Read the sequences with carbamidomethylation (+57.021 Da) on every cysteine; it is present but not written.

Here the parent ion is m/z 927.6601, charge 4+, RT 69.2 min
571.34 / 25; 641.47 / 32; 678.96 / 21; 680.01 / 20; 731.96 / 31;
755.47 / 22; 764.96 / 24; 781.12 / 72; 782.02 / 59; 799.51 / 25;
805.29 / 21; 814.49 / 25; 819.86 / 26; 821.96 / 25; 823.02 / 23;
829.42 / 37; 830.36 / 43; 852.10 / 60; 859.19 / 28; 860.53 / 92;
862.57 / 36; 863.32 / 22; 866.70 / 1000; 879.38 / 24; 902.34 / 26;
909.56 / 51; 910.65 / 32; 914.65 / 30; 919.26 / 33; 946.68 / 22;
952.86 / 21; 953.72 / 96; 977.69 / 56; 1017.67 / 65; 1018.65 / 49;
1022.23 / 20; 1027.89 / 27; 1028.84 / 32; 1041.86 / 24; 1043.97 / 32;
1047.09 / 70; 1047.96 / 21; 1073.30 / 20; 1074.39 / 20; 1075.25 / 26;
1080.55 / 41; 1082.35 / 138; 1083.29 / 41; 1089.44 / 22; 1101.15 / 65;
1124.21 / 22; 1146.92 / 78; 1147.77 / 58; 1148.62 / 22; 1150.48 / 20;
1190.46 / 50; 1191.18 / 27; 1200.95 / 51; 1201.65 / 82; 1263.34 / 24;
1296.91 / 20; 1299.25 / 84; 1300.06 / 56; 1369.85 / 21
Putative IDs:
  AAQAQTGPEEDSGSSEEESDSEEEAETLAQVKPSGK (fairly high, 90%)
Modifications: none
Monoisotopic mass: 3706.6089 Da
Mass error: +0.6 ppm
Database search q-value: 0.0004
Neutral mass: 3706.611 Da
Peptide ends: one end was not made by the enzyme
Order not shown by the fragments: A1-T6, G7-E16, E18-L28, A29-K36
Annotation: 571.34 [b6]; 814.49 [y8]; 1017.67 [y19²⁺]; 1082.35 [y20²⁺]

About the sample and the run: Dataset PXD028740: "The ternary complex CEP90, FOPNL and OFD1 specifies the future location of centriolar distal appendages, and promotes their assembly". Sample: Homo sapiens. Conditions of this sample: strain: HEK293 Flp-In T-REx; material: centrosome-nucleus complexes; extract: streptavidin pull-down (BioID). The protein sample was treated with trypsin for digestion. Tandem mass spectra were obtained on Orbitrap Fusion by means of CID fragmentation. Fragments were measured at unit resolution, so match them within 0.5 m/z.